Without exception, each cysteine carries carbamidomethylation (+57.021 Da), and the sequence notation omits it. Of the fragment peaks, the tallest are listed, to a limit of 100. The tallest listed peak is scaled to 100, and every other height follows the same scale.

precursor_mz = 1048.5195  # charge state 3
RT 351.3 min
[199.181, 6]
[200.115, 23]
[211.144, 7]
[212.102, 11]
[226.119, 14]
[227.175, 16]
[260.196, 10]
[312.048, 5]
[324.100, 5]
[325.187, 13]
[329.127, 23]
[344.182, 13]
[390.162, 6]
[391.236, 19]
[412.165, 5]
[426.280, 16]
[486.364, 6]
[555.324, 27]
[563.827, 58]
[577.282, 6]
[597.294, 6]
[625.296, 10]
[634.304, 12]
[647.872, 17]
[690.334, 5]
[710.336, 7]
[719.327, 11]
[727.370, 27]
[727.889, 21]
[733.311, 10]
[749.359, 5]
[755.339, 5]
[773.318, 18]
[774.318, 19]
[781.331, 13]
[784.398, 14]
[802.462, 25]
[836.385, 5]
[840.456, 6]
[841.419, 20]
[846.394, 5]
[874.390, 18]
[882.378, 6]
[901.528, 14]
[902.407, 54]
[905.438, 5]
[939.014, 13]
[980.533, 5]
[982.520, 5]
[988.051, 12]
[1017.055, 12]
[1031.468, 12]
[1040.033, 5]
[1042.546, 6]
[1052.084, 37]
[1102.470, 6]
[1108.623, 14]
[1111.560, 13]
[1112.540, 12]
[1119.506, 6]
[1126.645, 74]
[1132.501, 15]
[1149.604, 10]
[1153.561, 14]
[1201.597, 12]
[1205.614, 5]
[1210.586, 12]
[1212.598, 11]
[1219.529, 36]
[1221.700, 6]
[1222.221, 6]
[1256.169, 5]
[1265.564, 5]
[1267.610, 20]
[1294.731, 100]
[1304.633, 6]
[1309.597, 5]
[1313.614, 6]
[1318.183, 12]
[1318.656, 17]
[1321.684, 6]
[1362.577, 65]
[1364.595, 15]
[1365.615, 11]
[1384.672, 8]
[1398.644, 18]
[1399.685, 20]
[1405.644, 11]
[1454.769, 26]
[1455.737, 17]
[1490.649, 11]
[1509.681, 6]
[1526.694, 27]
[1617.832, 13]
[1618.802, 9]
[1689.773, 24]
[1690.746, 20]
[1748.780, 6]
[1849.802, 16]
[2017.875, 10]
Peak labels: 260.196 -> y2+, 486.364 -> y4+, 802.462 -> y7+, 901.528 -> y8+, 1126.645 -> y10+, 563.827 -> y10++, 1294.731 -> y12+, 647.872 -> y12++, 1454.769 -> y13+, 727.889 -> y13++, 1617.832 -> y14+, 200.115 -> b1+, 426.280 -> b3+, 555.324 -> b4+, 727.370 -> b6+, 784.398 -> b7+, 841.419 -> b8+, 1153.561 -> b11+, 577.282 -> b11++, 1210.586 -> b12+, 1267.610 -> b13+, 634.304 -> b13++, 1398.644 -> b14+, 1526.694 -> b16+, 1689.773 -> b17+, 1849.802 -> b18+, 2017.875 -> b20+, 1108.623 -> y10-H2O+, 710.336 -> b6-NH3+, 625.296 -> b13-H2O++, 719.327 -> b15-H2O++, 1509.681 -> b16-NH3+, 755.339 -> b16-NH3++, 836.385 -> b17-H2O++, 199.181 -> internal LL-CO, 212.102 -> internal PN, 226.119 -> internal PQ, 227.175 -> internal LL, 324.100 -> internal YC, 325.187 -> internal PQV, 329.127 -> internal CPA
Likeliest peptide: [Carbamyl]-RLLEGDGGPNTGGMGAYCPAPQVSNDLLLK
How sure: almost certain
Lower-ranked matches: -
Modified residues: carbamylation on the N-terminus
Formula: C133H215N39O45S2
Mass error: +6.1 ppm
Matched intensity: 52%
Bond coverage: 18 of 29
Protein's organism: Homo sapiens
Neutral mass: 3142.537 Da
Residues the ladder does not order: G5-D6, P9-T11, G15-A16, P19-A20, P21-Q22, S24-D26, L29-K30

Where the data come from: Organism(s): Homo sapiens. The digesting enzyme was trypsin. Which fragmentation method? HCD.